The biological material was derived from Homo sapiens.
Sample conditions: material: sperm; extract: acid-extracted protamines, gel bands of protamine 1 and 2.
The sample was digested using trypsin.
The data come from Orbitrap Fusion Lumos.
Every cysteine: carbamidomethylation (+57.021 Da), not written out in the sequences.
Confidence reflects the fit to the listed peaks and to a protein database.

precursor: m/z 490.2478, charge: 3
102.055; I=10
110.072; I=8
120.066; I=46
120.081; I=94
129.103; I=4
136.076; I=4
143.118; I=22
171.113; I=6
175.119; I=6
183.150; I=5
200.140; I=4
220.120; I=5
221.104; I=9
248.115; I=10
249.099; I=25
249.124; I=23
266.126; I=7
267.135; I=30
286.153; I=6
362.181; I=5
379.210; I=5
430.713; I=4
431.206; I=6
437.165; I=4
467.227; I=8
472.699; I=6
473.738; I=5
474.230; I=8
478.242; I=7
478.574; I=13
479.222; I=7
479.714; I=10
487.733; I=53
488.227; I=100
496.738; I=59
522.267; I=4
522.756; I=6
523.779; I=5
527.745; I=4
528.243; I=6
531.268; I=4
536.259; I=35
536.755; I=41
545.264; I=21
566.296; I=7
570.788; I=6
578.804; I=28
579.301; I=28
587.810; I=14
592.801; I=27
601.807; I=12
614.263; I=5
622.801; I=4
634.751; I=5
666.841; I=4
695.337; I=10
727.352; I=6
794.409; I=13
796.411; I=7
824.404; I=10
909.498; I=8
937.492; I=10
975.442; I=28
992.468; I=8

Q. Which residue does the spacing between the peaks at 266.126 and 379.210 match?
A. They sit 113.084 apart, and that matches leucine or isoleucine (L/I) (residue mass 113.084).

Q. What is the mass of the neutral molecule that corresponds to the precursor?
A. 1467.722 Da, found by subtracting 1.00728 from the m/z and multiplying the difference by 3.

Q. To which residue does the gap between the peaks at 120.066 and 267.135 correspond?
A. Observed difference: 147.069. Matching residue: phenylalanine (F). Residue mass: 147.068.

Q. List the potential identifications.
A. QHLNNDRNPLFT
Match confidence: almost certain, 99%

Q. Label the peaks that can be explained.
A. 120.066 (y1), 267.135 (y2), 266.126 (b2), 379.210 (b3), 992.468 (b8), 496.738 (b8++), 545.264 (b9++), 601.807 (b10++), 102.055 (y1-H2O), 249.124 (y2-H2O), 248.115 (b2-H2O), 249.099 (b2-NH3), 362.181 (b3-NH3), 430.713 (b7-H2O++), 431.206 (b7-NH3++), 975.442 (b8-NH3), 487.733 (b8-H2O++), 488.227 (b8-NH3++), 536.259 (b9-H2O++), 536.755 (b9-NH3++), 592.801 (b10-H2O++), 110.072 (imm. H), 120.081 (imm. F)

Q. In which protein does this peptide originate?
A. Semenogelin-1 (SEMG1, P04279), residues 451 to 462.